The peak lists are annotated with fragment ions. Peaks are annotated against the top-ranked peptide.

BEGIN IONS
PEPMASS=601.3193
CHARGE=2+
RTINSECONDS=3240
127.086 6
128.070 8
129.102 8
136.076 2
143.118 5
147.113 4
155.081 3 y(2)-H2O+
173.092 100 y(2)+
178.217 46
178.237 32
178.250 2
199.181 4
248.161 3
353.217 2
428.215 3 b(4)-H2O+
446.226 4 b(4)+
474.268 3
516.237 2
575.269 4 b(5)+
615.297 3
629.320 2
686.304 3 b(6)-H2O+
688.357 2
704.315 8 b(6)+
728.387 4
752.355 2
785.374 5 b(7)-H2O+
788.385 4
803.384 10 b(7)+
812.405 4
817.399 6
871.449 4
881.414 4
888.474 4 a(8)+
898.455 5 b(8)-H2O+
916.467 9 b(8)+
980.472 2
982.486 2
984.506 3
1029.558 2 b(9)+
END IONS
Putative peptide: STKEEEVLIPG (prob. 99%)
Monoisotopic mass: 1200.6238 Da | Matched intensity: 48% | Bonds covered: 6 of 10 | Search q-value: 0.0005 | Stretches of unproven order: S1-E4, P10-G11

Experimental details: The sample was sourced from Arabidopsis thaliana. Experimental condition: strain: Col-0; method: IP-MS, 140 min gradient, Orbitrap. The digestion used trypsin. Method used for fragmentation: HCD.